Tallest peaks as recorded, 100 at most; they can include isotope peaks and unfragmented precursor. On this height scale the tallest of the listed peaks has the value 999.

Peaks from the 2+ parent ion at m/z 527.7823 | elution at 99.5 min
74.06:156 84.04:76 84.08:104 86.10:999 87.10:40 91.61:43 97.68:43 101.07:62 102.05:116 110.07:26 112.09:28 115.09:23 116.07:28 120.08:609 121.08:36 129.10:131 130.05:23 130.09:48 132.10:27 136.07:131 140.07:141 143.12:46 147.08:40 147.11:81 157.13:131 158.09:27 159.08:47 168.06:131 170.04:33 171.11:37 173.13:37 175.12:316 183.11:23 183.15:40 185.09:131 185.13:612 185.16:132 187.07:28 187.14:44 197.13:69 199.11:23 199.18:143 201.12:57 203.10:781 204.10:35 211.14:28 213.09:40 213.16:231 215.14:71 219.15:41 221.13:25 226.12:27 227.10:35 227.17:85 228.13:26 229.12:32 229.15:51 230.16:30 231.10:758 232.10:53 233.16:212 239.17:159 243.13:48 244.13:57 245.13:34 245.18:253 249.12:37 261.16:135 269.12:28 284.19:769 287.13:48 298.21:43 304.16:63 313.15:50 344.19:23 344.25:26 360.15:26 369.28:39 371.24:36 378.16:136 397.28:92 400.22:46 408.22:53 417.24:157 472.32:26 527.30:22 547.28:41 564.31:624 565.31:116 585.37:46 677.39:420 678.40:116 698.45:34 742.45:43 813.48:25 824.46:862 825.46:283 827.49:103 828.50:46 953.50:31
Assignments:
175.12	y1
304.16	y2
417.24	y3
564.31	y4
677.39	y5
824.46	y6
953.50	y7
231.10	b2
378.16	b3
158.09	y1-17
287.13	y2-17
400.22	y3-17
547.28	y4-17
213.09	b2-18
360.15	b3-18
74.06	a1
203.10	a2
215.14	int(LE-28)
233.16	int(FL-28)
243.13	int(LE)
261.16	int(FL)
408.22	int(FLF)
84.04	Imm-E-18
86.10	Imm-L/I
102.05	Imm-E
112.09	Imm-R-17
120.08	Imm-F
87.10	Imm-L/I iso1
121.08	Imm-F iso1
204.10	a2 iso1
232.10	b2 iso1
565.31	y4 iso1
678.40	y5 iso1
825.46	y6 iso1
Best hit: TEFLFLER
Conf.: secure
Modified residues: none
Error: +0.5 ppm
Cleavages seen: 7 of 7
Precursor neutral mass: 1053.550 Da

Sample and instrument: Enzyme: trypsin. Fragmentation by HCD; spectra measured on Q Exactive Plus.